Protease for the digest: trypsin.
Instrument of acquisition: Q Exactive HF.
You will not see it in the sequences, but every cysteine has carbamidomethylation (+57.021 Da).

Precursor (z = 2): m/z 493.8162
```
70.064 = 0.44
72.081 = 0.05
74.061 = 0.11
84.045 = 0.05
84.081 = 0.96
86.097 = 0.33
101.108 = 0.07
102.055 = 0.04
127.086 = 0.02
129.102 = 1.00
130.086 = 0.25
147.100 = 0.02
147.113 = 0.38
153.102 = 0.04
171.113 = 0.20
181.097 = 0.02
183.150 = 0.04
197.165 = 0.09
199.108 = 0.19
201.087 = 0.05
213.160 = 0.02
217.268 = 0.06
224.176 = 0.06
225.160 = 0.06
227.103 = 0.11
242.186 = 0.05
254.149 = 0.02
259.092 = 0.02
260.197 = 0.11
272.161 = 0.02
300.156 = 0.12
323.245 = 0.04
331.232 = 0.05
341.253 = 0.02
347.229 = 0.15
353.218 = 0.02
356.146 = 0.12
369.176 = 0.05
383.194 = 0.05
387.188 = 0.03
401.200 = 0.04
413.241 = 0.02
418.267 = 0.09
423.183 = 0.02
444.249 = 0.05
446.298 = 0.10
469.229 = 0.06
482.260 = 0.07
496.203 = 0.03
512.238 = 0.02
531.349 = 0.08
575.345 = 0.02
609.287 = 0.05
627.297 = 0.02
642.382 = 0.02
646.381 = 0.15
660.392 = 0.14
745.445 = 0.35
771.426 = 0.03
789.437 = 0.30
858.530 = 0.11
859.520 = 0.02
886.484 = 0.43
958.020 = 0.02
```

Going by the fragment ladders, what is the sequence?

At charge 2+, a precursor m/z of 493.8162 gives a neutral mass of 985.618 Da.

The y ions, taken from the C-terminus, build up from water plus a proton (19.018):
y1 147.113: +128.095 = K
y2 260.197: +113.084 = L/I
y3 347.229: +87.032 = S
y4 446.298: +99.069 = V
y5 575.345: +129.047 = E
y6 646.381: +71.036 = A
y7 745.445: +99.064 = V
y8 858.530: +113.085 = L/I
Last y ion to whole peptide (MH+): 128.10 = K

b ions: N-terminus first, starting mass one proton (1.007):
b2 242.186: +241.179 = possibly K + L/I
b3 341.253: +99.067 = V

The spectrum matches KLVAEVSLK, whose calculated mass is 985.617 Da. The masses do not tell L from I, so that choice is not read from the ladders.

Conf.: 0.99
Identified fragments: 147.113 [y1] | 260.197 [y2] | 347.229 [y3] | 446.298 [y4] | 575.345 [y5] | 646.381 [y6] | 745.445 [y7] | 858.530 [y8] | 242.186 [b2] | 341.253 [b3] | 129.102 [y1-H2O] | 130.086 [y1-NH3] | 224.176 [b2-H2O] | 225.160 [b2-NH3] | 323.245 [b3-H2O] | 101.108 [a1] | 300.156 [internal VAE] | 387.188 [internal AEVS] | 413.241 [internal LVAE] | 72.081 [V immonium] | 84.045 [E-H2O immonium] | 84.081 [K-NH3 immonium] | 86.097 [L/I immonium] | 102.055 [E immonium]
Looks chimeric with: TPEELSAIK (2+), giving 199.108 [b2] | 331.232 [y3] | 418.267 [y4] | 531.349 [y5] | 660.392 [y6] | 789.437 [y7] | 886.484 [y8]